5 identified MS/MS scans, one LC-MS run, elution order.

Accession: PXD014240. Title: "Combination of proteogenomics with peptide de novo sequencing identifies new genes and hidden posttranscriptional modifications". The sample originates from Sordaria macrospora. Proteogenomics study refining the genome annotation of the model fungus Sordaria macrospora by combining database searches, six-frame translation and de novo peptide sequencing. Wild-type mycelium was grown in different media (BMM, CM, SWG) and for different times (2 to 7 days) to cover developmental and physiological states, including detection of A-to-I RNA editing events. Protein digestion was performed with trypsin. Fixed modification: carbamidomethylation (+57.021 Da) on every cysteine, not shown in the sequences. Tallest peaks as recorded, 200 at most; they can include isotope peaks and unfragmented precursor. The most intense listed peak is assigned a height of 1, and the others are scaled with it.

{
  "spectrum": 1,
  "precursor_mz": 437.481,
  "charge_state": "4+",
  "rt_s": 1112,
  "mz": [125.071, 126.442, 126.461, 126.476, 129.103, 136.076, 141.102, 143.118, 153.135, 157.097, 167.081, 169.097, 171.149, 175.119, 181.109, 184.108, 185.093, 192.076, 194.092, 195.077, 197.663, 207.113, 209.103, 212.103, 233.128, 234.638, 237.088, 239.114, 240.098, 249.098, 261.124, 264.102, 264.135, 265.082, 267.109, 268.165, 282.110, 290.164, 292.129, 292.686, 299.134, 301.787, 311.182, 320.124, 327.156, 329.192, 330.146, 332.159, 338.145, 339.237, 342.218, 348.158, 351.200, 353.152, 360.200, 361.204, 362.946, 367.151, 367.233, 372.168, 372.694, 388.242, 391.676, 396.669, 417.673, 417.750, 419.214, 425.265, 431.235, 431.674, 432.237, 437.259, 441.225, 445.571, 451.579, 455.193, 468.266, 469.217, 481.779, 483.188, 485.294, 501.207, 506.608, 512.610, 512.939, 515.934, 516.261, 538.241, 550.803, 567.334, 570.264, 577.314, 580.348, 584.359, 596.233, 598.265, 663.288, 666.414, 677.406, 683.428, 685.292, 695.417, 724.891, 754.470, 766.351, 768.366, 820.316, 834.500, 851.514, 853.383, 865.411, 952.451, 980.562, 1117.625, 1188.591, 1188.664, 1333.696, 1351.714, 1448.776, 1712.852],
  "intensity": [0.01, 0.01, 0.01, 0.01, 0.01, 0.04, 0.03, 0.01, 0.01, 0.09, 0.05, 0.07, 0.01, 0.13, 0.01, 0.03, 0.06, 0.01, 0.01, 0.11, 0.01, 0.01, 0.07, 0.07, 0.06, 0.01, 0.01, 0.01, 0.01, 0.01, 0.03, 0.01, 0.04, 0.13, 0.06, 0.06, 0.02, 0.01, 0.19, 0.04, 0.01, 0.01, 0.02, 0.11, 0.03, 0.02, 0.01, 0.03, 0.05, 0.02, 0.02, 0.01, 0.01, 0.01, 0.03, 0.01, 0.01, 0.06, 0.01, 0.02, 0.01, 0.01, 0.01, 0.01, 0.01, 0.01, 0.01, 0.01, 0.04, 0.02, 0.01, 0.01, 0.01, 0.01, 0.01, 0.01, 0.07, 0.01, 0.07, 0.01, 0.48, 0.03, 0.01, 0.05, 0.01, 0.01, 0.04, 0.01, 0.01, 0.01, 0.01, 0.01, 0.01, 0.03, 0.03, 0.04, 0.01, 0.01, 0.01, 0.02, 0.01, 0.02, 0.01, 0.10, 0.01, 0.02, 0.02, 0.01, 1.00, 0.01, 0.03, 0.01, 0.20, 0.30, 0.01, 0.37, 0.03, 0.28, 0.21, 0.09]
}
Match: NPSPYAHEPAVVPGRR [99%]
Chemical formula: C77H119N25O22 | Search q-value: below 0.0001 | Protein match: Altered inheritance of mitochondria protein 21 (SMACR_03393, A0A8S8ZTY2) | Neutral mass: 1745.895 Da
Peak labels: 136.076 -> immonium Y | 141.102 -> int PA-28 | 157.097 -> int PS-28 | 167.081 -> int PS-18 | 169.097 -> int PA | 175.119 -> y1 | 181.109 -> int AH-28 | 184.108 -> a2 | 185.093 -> int PS | 194.092 -> b2-18 | 195.077 -> b2-17 | 209.103 -> int AH | 212.103 -> b2 | 233.128 -> int PY-28 | 234.638 -> y4-17^2 | 239.114 -> int HE-28 | 249.098 -> int HE-18 | 261.124 -> int PY | 267.109 -> int HE | 268.165 -> int PAV | 282.110 -> b3-17 | 292.686 -> y5^2 | 299.134 -> b3 | 311.182 -> int PGR | 330.146 -> int SPY-18 | 332.159 -> int PYA | 338.145 -> int AHE | 342.218 -> y6^2 | 348.158 -> int SPY | 362.946 -> y13^4 | 367.233 -> int PAVV | 372.168 -> int YAH | 388.242 -> y3 | 417.750 -> y8-17^2 | 468.266 -> y4-17 | 469.217 -> int PYAH | 481.779 -> y9-18^2 | 485.294 -> y4 | 501.207 -> int YAHE | 512.610 -> y14^3 | 550.803 -> y10-17^2 | 567.334 -> y5-17 | 584.359 -> y5 | 598.265 -> int PYAHE | 666.414 -> y6-17 | 683.428 -> y6 | 724.891 -> y13^2 | 754.470 -> y7 | 834.500 -> y8-17 | 851.514 -> y8 | 980.562 -> y9 | 1117.625 -> y10 | 1188.664 -> y11 | 1333.696 -> y12-18 | 1351.714 -> y12 | 1448.776 -> y13

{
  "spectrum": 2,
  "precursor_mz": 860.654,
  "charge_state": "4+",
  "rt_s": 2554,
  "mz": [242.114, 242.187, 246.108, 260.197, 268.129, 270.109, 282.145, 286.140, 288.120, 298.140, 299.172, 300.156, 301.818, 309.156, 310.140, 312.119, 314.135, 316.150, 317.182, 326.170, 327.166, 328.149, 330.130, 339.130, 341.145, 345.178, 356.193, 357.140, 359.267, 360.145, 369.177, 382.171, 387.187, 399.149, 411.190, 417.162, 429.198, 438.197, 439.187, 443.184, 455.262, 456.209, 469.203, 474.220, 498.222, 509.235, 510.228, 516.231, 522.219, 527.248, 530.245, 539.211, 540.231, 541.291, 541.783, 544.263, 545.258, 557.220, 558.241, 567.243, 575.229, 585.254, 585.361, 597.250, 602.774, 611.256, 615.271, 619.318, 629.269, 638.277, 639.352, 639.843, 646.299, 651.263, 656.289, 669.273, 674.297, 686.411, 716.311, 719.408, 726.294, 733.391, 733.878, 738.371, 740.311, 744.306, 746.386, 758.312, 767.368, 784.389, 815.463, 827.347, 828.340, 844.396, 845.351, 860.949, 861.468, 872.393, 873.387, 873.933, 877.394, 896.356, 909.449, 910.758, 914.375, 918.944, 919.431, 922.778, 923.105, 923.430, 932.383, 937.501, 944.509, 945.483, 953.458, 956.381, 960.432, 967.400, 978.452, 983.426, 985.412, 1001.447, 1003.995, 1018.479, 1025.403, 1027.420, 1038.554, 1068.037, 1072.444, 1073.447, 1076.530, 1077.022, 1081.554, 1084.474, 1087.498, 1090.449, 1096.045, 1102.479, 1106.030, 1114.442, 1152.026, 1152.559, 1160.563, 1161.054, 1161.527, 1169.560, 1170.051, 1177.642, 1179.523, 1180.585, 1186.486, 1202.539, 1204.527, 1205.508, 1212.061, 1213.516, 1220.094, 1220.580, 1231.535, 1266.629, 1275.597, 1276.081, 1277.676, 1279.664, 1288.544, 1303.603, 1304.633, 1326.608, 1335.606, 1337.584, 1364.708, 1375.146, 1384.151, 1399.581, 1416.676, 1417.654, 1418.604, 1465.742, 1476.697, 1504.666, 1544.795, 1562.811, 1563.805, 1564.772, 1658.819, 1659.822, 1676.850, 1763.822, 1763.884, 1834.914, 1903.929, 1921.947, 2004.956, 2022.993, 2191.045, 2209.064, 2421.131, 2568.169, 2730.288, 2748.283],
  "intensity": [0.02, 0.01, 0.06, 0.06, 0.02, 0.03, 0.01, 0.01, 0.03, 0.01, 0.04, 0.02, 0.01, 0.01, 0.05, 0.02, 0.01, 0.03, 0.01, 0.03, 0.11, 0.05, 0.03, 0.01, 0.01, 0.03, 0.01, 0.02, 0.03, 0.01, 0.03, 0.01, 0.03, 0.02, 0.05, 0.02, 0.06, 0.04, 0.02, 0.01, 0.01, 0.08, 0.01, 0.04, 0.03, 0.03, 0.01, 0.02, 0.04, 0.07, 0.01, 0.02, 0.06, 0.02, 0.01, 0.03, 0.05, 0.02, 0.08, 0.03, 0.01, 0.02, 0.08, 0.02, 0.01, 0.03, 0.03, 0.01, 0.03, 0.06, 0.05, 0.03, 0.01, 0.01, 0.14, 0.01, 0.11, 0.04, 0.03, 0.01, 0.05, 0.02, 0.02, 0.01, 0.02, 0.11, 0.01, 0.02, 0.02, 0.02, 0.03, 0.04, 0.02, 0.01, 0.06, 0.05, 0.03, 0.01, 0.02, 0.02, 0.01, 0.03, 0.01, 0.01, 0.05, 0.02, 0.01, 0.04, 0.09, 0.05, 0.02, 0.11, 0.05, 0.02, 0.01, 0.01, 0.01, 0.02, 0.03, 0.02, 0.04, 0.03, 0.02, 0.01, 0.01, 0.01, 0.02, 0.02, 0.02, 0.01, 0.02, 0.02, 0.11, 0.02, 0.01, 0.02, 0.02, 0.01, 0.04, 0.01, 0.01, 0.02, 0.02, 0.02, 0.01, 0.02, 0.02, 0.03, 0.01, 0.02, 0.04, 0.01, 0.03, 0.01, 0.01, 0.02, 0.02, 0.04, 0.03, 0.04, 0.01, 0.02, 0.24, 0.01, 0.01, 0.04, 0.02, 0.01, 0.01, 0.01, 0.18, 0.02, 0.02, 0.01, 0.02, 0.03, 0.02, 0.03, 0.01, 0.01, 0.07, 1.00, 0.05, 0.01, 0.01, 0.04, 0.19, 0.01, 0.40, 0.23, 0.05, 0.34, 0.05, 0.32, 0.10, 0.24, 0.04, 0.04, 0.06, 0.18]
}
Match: SASVEAEPTETEGETSASNPTSPVHEETPEVIK [99%]
Chemical formula: C143H227N37O61 | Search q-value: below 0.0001 | Protein match: ZZ-type domain-containing protein (SMACR_07844, A0A8S8ZQ93) | Neutral mass: 3438.587 Da
Peak labels: 242.187 -> y2-18 | 246.108 -> b3 | 260.197 -> y2 | 268.129 -> int PTS-18 | 270.109 -> int TEG-18 | 282.145 -> int VEA-18 | 286.140 -> int PTS | 288.120 -> int TEG | 298.140 -> int AEP | 300.156 -> int VEA | 310.140 -> int EPT-18 | 312.119 -> int EAE-18 | 316.150 -> int SVE | 317.182 -> a4 | 326.170 -> int PEV | 327.166 -> b4-18 | 328.149 -> int EPT | 330.130 -> int EAE | 345.178 -> b4 | 359.267 -> y3 | 387.187 -> int ASVE | 417.162 -> int ETEG | 429.198 -> int VEAE | 456.209 -> b5-18 | 474.220 -> b5 | 527.248 -> b6-18 | 545.258 -> b6 | 558.241 -> int PTETE | 585.361 -> y5 | 619.318 -> int PTSPVH | 656.289 -> b7-18 | 674.297 -> b7 | 686.411 -> y6 | 733.391 -> y13^2 | 815.463 -> y7 | 872.393 -> b9 | 873.933 -> y16-17^2 | 909.449 -> y17-17^2 | 922.778 -> y26^3 | 923.105 -> y26^3 M+1 | 983.426 -> b10-18 | 1001.447 -> b10 | 1076.530 -> y20^2 | 1077.022 -> y20^2 M+1 | 1081.554 -> y9 | 1084.474 -> b11-18 | 1096.045 -> y21-18^2 | 1102.479 -> b11 | 1160.563 -> y22-18^2 | 1169.560 -> y22^2 | 1213.516 -> b12-18 | 1220.094 -> y23^2 | 1231.535 -> b12 | 1275.597 -> y24-18^2 | 1276.081 -> y24-17^2 | 1277.676 -> y11 | 1288.544 -> b13 | 1326.608 -> y25-17^2 | 1364.708 -> y12 | 1375.146 -> y26-17^2 | 1399.581 -> b14-18 | 1465.742 -> y13 | 1544.795 -> y14-18 | 1562.811 -> y14 | 1563.805 -> y14 M+1 | 1659.822 -> y15-17 | 1676.850 -> y15 | 1763.884 -> y16 | 1834.914 -> y17 | 1903.929 -> y18-18 | 1921.947 -> y18 | 2022.993 -> y19 | 2191.045 -> y21-18 | 2209.064 -> y21 | 2421.131 -> y23-18 | 2568.169 -> y24 | 2748.283 -> y26-18
Apparently also in the isolation window: GGIQVNNTPPKAPLDAE, 2+, precursor 860.95. Ions: 356.193 -> b4 | 455.262 -> b5 | 544.263 -> y5 | 937.501 -> y9 | 1038.554 -> y10 | 1177.642 -> b12 | 1266.629 -> y12

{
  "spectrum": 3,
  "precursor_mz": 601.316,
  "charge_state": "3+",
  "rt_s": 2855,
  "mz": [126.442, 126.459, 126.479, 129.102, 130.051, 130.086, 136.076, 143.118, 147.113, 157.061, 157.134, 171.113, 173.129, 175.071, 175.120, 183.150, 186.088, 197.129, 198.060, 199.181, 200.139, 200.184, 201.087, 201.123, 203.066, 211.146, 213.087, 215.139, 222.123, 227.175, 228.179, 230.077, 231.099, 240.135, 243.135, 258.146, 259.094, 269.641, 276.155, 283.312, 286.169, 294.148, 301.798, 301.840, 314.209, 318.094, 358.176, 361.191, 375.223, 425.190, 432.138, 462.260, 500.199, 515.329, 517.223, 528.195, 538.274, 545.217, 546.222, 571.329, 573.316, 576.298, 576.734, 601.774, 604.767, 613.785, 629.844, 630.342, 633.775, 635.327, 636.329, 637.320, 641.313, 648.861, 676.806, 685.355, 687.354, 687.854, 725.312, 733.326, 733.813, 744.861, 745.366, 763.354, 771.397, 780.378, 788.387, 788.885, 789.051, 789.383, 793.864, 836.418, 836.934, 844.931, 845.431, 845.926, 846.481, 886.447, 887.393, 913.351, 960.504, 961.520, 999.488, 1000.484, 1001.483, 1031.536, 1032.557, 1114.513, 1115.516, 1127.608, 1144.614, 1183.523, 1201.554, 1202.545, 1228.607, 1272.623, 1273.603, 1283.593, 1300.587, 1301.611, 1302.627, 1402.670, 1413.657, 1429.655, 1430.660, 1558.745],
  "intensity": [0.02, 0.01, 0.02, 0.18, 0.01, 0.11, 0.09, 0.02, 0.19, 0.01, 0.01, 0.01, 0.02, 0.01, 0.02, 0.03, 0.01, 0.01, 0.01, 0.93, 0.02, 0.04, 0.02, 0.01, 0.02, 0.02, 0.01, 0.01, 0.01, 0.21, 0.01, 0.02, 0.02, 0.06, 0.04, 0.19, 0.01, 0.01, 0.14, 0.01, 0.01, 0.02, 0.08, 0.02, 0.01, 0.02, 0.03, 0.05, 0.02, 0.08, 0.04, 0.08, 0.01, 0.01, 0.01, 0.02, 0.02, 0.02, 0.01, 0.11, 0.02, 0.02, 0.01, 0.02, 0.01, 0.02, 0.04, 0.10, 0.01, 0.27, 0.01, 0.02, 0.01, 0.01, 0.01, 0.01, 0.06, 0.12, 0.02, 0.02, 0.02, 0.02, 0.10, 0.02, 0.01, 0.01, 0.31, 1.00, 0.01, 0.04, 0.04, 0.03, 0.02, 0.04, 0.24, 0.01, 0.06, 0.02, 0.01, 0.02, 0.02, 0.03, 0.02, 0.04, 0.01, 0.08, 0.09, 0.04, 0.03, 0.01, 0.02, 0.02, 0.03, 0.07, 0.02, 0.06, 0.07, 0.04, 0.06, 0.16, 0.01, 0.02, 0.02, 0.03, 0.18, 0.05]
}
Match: LLSDDNLADRLNSVEK [99%]
Chemical formula: C75H128N22O29 | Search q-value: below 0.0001 | Protein match: Nucleolar protein 58 (SMACR_08272, A0A8S8ZKM5) | Neutral mass: 1800.926 Da
Peak labels: 129.102 -> y1-18 | 130.086 -> y1-17 | 147.113 -> y1 | 199.181 -> a2 | 200.184 -> a2 M+1 | 227.175 -> b2 | 228.179 -> b2 M+1 | 258.146 -> y2-18 | 276.155 -> y2 | 314.209 -> b3 | 318.094 -> int SDD | 375.223 -> y3 | 432.138 -> int SDDN | 462.260 -> y4 | 576.298 -> y5 | 629.844 -> y11^2 | 687.354 -> y12^2 | 744.861 -> y13^2 | 771.397 -> b7 | 788.387 -> y14^2 | 836.418 -> y15-17^2 | 844.931 -> y15^2 | 960.504 -> y8 | 1031.536 -> y9 | 1127.608 -> y10-17 | 1144.614 -> y10 | 1558.745 -> y14-17

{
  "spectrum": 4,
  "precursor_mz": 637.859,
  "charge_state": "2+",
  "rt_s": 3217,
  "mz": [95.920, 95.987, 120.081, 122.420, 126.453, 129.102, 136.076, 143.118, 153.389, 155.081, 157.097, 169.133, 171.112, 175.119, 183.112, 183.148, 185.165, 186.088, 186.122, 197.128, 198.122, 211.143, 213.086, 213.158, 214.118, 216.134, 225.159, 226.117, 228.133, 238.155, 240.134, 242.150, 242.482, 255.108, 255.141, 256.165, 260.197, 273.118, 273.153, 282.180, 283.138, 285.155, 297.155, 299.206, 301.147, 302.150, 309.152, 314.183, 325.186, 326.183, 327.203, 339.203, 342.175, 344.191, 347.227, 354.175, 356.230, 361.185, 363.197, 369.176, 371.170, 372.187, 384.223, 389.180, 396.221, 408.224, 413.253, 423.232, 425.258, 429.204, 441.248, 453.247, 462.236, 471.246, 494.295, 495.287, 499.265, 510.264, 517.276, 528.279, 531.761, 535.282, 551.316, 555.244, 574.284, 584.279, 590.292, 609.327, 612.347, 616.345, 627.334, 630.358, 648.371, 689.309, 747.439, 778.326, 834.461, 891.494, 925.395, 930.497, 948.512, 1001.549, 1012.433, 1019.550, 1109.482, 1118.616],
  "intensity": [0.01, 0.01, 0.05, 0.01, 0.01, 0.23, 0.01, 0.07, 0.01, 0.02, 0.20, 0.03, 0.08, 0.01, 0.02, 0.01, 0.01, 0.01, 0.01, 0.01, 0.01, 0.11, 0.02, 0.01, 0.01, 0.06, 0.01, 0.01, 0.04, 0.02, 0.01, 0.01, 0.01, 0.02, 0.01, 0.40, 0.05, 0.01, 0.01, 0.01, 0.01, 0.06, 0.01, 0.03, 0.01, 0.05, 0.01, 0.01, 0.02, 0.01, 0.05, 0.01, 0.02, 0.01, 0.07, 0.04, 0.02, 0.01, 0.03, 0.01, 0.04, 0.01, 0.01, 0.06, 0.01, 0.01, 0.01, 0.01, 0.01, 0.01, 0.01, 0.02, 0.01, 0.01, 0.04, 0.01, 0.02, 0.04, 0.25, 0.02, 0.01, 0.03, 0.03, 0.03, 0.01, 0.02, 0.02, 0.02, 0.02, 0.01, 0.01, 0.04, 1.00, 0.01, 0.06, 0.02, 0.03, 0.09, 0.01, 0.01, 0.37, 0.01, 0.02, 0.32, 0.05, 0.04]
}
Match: GVVAGGSVPGFSKL [99%]
Chemical formula: C58H95N15O17 | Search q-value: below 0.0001 | Protein match: Acyl-CoA dehydrogenase/oxidase C-terminal domain-containing protein (SMACR_04369, A0A8S8ZDQ1) | Neutral mass: 1273.703 Da
Peak labels: 120.081 -> immonium F | 129.102 -> a2 | 143.118 -> int VA-28 | 155.081 -> int PG | 157.097 -> b2 | 169.133 -> int VP-28 | 171.112 -> int VA | 186.088 -> int AGG | 197.128 -> int VP | 198.122 -> int SK-18 | 216.134 -> int SK | 228.133 -> int VAG | 238.155 -> b3-18 | 256.165 -> b3 | 260.197 -> y2 | 273.118 -> int AGGS | 285.155 -> int VAGG | 299.206 -> a4 | 301.147 -> int GGSV | 302.150 -> int PGF | 327.203 -> b4 | 347.227 -> y3 | 356.230 -> a5 | 384.223 -> b5 | 389.180 -> int PGFS | 413.253 -> a6 | 423.232 -> b6-18 | 441.248 -> b6 | 494.295 -> y4 | 510.264 -> b7-18 | 517.276 -> int PGFSK | 528.279 -> b7 | 551.316 -> y5 | 609.327 -> b8-18 | 630.358 -> y6-18 | 648.371 -> y6 | 747.439 -> y7 | 834.461 -> y8 | 891.494 -> y9 | 930.497 -> y10-18 | 948.512 -> y10 | 1001.549 -> y11-18 | 1019.550 -> y11 | 1118.616 -> y12

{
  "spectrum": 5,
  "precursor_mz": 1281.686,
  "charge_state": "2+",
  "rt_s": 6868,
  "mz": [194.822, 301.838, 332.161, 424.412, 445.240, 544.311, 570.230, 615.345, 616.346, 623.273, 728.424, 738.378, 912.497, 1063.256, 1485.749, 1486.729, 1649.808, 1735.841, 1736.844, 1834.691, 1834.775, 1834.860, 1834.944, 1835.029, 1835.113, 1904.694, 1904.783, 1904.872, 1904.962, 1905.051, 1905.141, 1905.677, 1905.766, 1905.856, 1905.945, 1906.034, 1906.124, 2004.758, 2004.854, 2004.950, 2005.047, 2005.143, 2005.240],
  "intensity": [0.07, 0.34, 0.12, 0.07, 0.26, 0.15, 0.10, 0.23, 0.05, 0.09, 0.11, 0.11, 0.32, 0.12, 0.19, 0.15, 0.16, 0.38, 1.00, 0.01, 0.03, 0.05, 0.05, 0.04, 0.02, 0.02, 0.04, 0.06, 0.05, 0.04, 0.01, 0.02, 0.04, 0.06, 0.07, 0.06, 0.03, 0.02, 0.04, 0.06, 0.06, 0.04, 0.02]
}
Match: LPAYLVAVSYLETTEGPLWNAVR [90%]
Chemical formula: C120H184N28O34 | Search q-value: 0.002 | Protein match: Presequence protease, mitochondrial (SMACR_03974, A0A8S9A2H5) | Neutral mass: 2561.357 Da
Peak labels: 445.240 -> b4 | 544.311 -> int PAYLV | 615.345 -> int PAYLVA | 616.346 -> int PAYLVA M+1 | 728.424 -> b7 | 912.497 -> y8 | 1485.749 -> y13 | 1735.841 -> y15 | 1905.945 -> y17